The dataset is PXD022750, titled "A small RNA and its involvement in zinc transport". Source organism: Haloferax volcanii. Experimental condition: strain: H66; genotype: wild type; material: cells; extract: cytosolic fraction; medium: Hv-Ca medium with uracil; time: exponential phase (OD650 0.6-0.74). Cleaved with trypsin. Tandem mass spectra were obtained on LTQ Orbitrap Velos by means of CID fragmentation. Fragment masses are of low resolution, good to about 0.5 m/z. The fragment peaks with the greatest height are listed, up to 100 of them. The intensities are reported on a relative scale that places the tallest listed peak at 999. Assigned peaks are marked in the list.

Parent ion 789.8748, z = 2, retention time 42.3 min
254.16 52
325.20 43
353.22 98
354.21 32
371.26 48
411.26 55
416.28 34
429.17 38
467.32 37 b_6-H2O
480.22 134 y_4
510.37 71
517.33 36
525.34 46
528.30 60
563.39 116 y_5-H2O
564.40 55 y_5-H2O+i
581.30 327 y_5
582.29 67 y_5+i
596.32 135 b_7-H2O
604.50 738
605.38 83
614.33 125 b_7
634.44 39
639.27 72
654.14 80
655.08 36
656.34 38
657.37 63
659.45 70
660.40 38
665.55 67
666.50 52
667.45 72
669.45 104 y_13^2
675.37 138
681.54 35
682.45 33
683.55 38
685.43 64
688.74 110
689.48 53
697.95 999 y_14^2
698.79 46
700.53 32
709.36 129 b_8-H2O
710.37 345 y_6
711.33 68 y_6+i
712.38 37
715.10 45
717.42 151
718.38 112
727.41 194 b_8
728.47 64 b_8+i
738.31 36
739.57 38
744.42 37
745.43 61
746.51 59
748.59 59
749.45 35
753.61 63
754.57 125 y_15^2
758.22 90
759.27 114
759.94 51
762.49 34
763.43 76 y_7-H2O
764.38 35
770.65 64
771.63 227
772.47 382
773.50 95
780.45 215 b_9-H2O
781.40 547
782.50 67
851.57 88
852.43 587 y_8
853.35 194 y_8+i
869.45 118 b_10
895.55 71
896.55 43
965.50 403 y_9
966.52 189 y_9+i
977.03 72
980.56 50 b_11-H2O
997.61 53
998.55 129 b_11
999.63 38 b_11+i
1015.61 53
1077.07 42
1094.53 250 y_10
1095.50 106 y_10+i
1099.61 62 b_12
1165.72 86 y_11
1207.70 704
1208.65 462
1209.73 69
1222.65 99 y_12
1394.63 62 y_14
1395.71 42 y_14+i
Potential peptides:
* AIGN[Deamidated]GAELAAETGM[Oxidation]TR (confidence 0.98)
Mods: deamidation on N4 and oxidation on M14
Molecular formula: C63H107N19O26S
Monoisotopic mass: 1577.7355 Da
Error: -0.3 ppm
Cleavages seen: 11 of 15
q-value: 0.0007
Observed mass: 1577.735 Da